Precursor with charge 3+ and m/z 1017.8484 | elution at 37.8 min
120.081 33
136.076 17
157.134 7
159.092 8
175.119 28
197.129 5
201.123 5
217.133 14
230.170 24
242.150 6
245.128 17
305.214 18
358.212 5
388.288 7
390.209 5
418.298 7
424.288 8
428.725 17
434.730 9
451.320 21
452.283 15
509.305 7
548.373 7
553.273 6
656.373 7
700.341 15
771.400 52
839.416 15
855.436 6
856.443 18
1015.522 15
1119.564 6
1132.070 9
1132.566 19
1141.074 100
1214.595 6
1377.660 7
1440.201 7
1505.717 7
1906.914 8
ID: (tmtpro)-FGFDPFISSNIQYFLDRFYTNR - fairly high, 90%
Error: -0.6 ppm; Backbone bonds with an ion: 10 of 21; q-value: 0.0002; Neutral mass: 3050.523 Da; Order not shown by the fragments: P5-F6, I7-D16, T20-N21
Peaks accounted for: 120.081 -> imm F, 136.076 -> imm Y, 175.119 -> y1, 201.123 -> internal IS, 217.133 -> internal PF-CO, 242.150 -> internal IQ, 245.128 -> internal PF, 305.214 -> tag ion, 358.212 -> internal PFI, 390.209 -> y3, 424.288 -> a1, 428.725 -> y6(2+), 452.283 -> b1, 509.305 -> b2, 553.273 -> y4, 656.373 -> b3, 700.341 -> y5, 771.400 -> b4, 839.416 -> y6-NH3, 856.443 -> y6, 1015.522 -> b6, 1132.070 -> y18-H2O(2+), 1132.566 -> y18-NH3(2+), 1141.074 -> y18(2+), 1214.595 -> y9-NH3, 1377.660 -> y10-NH3, 1505.717 -> y11-NH3, 1906.914 -> y15-NH3

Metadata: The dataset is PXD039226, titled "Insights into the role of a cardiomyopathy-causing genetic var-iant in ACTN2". Sample: Mus musculus. The study asks how the cardiomyopathy-causing Actn2 p.Met228Thr missense variant affects the developing heart, using homozygous mouse embryos, which die before birth. Ventricles from wild-type and homozygous E15.5 embryos (6 per group) were compared by TMT-labelled quantitative proteomics, multiplexed in a single run. Recorded for this sample: strain: C57BL/6J; material: embryonic heart ventricle; time: embryonic day 15.5; multiplexed genotypes: wild type and homozygous Actn2 p.Met228Thr (6 each). Enzymatic digestion was performed using trypsin. Instrument for these spectra: Q Exactive HF.